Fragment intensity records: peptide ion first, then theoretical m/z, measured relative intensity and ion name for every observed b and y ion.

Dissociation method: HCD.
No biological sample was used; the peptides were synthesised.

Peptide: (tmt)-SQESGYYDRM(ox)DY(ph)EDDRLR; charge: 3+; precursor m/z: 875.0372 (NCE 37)
175.119 81 y1
222.656 9 y3^2
280.169 8 y4^2
288.203 72 y2
317.202 43 b1
444.304 100 y3
445.261 26 b2
523.719 8 y7^2
559.331 81 y4
574.303 59 b3
658.309 50 b9^2
661.335 26 b4
674.358 11 y5
718.357 51 b5
732.800 12 y10^2
789.341 38 b11^2
881.420 62 b6
1032.890 14 b14^2
1044.484 18 b7
1046.430 31 y7
1090.404 15 b15^2
1159.510 95 b8

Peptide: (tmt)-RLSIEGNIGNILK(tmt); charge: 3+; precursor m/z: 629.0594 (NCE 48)
193.639 5 b1^2
293.697 10 b3^2
350.239 3 b4^2
376.276 100 y1
386.271 15 b1
387.258 2 y5^2
414.761 21 b5^2
443.271 20 b6^2
489.360 74 y2
499.355 7 b2
500.293 48 b7^2
556.835 4 b8^2
585.346 8 b9^2
586.387 7 b3
602.444 11 y3
642.367 4 b10^2
699.471 4 b4
716.487 4 y4
773.508 9 y5
828.514 8 b5
885.536 11 b6
999.578 24 b7
1169.684 2 b9
1283.727 2 b10

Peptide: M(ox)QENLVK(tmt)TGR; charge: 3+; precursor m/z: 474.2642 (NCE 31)
232.140 5 y2
276.101 10 b2
333.188 10 y3
345.727 34 y4^2
395.261 46 y5^2
405.144 5 b3
451.803 20 y6^2
508.824 68 y7^2
519.187 2 b4
544.802 1 b7^2
573.346 100 y8^2
632.271 2 b5
637.375 29 y9^2

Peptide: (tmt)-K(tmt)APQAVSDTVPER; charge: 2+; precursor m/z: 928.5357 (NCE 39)
175.119 44 y1
401.214 30 y3
500.283 12 y4
527.345 9 b6^2
570.861 5 b7^2
587.428 73 b1
601.330 100 y5
628.374 41 b8^2
658.465 38 b2
678.898 25 b9^2
716.357 5 y6
728.432 6 b10^2
803.389 5 y7
883.577 8 b4
902.458 4 y8
954.614 13 b5
973.495 5 y9
1053.682 8 b6
1101.553 3 y10
1198.606 24 y11
1255.741 22 b8
1269.643 16 y12
1455.857 4 b10

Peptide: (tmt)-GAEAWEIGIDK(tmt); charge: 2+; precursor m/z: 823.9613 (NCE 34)
287.192 12 b1
358.229 16 b2
376.276 100 y1
487.271 46 b3
491.303 24 y2
558.308 47 b4
604.387 9 y3
661.408 55 y4
744.388 28 b5
774.492 37 y5
873.430 63 b6
903.535 22 y6
986.514 27 b7
1043.536 16 b8
1089.614 14 y7
1156.620 8 b9
1160.651 11 y8
1271.647 22 b10
1289.694 7 y9
1360.731 3 y10

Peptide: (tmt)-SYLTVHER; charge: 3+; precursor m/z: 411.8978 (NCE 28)
175.119 17 y1
221.114 43 y3^2
270.648 15 y4^2
304.162 23 y2
317.202 11 b1
321.172 10 y5^2
377.714 2 y6^2
441.220 100 y3
465.766 2 b6^2
480.266 80 b2
530.287 2 b7^2
540.289 42 y4
593.350 49 b3
641.337 35 y5
694.397 39 b4
754.421 2 y6
793.466 7 b5